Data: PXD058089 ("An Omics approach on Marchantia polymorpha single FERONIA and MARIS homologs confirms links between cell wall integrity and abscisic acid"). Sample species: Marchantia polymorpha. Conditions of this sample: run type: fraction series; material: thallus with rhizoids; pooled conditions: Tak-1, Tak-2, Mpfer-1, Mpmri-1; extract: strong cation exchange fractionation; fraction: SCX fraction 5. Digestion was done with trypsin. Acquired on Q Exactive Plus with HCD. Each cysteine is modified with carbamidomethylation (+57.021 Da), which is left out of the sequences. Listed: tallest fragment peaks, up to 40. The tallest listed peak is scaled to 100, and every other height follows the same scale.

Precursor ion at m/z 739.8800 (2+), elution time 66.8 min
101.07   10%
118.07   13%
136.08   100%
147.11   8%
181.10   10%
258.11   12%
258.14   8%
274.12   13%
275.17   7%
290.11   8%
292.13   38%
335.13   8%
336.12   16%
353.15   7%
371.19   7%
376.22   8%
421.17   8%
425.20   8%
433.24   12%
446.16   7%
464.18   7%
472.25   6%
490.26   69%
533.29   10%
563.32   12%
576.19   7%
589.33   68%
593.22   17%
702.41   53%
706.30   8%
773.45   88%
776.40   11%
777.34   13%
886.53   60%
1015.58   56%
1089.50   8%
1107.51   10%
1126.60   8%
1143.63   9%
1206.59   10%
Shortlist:
- GDYQELAIVGGTQK - confident
Modified residues: none
Formula: C64H103N17O23
Monoisotopic mass: 1477.7413 Da
Precursor mass error: +2.8 ppm
Explained intensity: 86%
Cleavages seen: 11 of 13
Precursor neutral mass: 1477.745 Da
Stretches of unproven order: G1-Y3
Fragment matches: 101.07 = immonium Q | 136.08 = immonium Y | 147.11 = y_1 | 258.11 = internal QE | 258.14 = y_2-NH3 | 275.17 = y_2 | 292.13 = internal YQ | 336.12 = b_3 | 371.19 = internal QEL | 376.22 = y_3 | 421.17 = internal YQE | 433.24 = y_4 | 446.16 = b_4-H2O | 464.18 = b_4 | 472.25 = y_5-H2O | 490.26 = y_5 | 563.32 = y_11-H2O²⁺ | 576.19 = b_5-NH3 | 589.33 = y_6 | 593.22 = b_5 | 702.41 = y_7 | 706.30 = b_6 | 773.45 = y_8 | 777.34 = b_7 | 886.53 = y_9 | 1015.58 = y_10 | 1126.60 = y_11-NH3 | 1143.63 = y_11